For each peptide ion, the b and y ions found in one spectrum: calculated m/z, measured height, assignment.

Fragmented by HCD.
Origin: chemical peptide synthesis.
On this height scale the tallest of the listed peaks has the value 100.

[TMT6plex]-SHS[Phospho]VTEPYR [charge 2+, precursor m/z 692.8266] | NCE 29
175.119(31) y1
317.202(15) b1
435.235(100) y3
454.261(15) b2
564.278(16) y4
665.325(27) y5
764.394(38) y6
950.418(25) b6

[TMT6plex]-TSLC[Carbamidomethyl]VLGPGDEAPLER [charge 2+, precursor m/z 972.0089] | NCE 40
175.119(89) y1
304.162(9) y2
331.218(48) b1
417.246(5) y3
418.250(68) b2
514.298(37) y4
531.334(46) b3
585.336(60) y5
691.365(100) b4
714.378(67) y6
790.433(43) b5
829.405(4) y7
886.427(3) y8
903.517(22) b6
960.539(14) b7
983.479(12) y9
1040.501(18) y10
1153.585(11) y11
1229.640(4) b10
1252.653(4) y12
1358.682(2) b11
1412.684(4) y13
1525.768(2) y14
1526.772(1) b13
1612.800(3) y15

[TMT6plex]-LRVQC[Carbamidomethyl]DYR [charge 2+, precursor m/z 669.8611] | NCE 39
175.119(15) y1
338.182(100) y2
343.254(3) b1
499.355(2) b2
501.274(13) b6++
582.805(2) b7++
726.482(1) b4
741.298(1) y5
840.367(2) y6
1001.540(40) b6

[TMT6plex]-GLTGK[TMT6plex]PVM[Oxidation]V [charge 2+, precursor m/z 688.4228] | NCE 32
265.122(12) y2
287.192(16) b1
400.276(31) b2
458.305(89) b5++
461.243(22) y4
501.323(22) b3
506.831(7) b6++
556.366(100) b7++
558.345(6) b4
629.883(84) b8++
818.501(3) y5
875.522(9) y6
915.603(26) b5
976.570(10) y7
1111.724(3) b7

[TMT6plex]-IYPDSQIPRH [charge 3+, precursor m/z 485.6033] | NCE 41
156.077(100) y1
205.119(4) y3++
312.178(3) y2
343.254(1) b1
409.231(52) y3
506.318(71) b2
522.315(15) y4
650.373(8) y5
718.397(28) b4
737.405(5) y6
805.429(6) b5
852.432(2) y7
933.488(5) b6

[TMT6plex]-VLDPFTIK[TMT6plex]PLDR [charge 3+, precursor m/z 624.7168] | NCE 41
175.119(4) y1
329.239(26) b1
429.274(15) y5++
442.323(12) b2
485.816(3) y6++
500.283(5) y4
536.340(3) y7++
557.350(100) b3
609.874(3) y8++
654.402(11) b4
658.400(85) y9++
715.914(3) y10++
772.456(5) y11++
801.471(9) b5
857.541(33) y5
902.518(8) b6
970.625(3) y6
1015.603(2) b7
1071.672(5) y7
1218.741(3) y8
1315.794(7) y9

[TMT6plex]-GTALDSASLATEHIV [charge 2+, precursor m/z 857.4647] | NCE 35
231.170(11) y2
287.192(9) b1
368.229(47) y3
388.239(16) b2
459.276(22) b3
497.272(7) y4
572.361(33) b4
687.387(92) b5
742.383(62) b13++
774.419(31) b6
782.441(4) y7
798.925(14) b14++
845.457(58) b7
932.489(100) b8
1027.542(28) y10
1045.573(53) b9
1116.610(62) b10
1217.657(30) b11
1346.700(77) b12

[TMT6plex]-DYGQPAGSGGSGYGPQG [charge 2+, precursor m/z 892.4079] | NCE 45
204.098(22) y2
301.151(43) y3
345.197(97) b1
358.172(11) y4
508.260(37) b2
565.282(69) b3
693.341(100) b4
790.393(9) b5
861.430(11) b6
918.452(7) b7
1005.484(3) b8
1062.505(3) b9
1119.527(3) b10
1263.580(2) b12

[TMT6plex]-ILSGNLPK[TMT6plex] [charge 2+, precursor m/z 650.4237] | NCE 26
343.254(69) b1
376.276(6) y1
456.338(48) b2
473.328(100) y2
543.370(22) b3
586.413(13) y3
600.392(10) b4
700.456(7) y4
714.435(26) b5
757.477(28) y5
827.519(74) b6
844.509(55) y6
957.593(74) y7

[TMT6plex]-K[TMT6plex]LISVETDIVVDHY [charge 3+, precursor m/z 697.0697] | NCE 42
182.081(2) y1
294.218(8) b1++
319.140(15) y2
350.760(10) b2++
407.302(13) b3++
434.167(4) y3
450.818(18) b4++
500.352(12) b5++
533.235(2) y4
564.873(17) b6++
587.428(7) b1
615.397(6) b7++
672.911(100) b8++
700.512(4) b2
729.453(5) b9++
813.596(3) b3
900.628(3) b4
999.697(1) b5
1128.739(2) b6
1344.814(6) b8

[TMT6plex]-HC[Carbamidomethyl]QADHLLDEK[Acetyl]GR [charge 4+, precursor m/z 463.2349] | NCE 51
175.119(37) y1
184.118(17) b1++
232.140(31) y2
264.134(12) b2++
328.163(23) b3++
363.681(4) b4++
367.229(100) b1
402.246(28) y3
421.195(9) b5++
489.724(4) b6++
527.260(25) b2
531.289(27) y4
646.315(16) y5
655.318(12) b3
660.322(1) b9++
726.355(7) b4
759.400(9) y6
841.382(26) b5
872.484(2) y7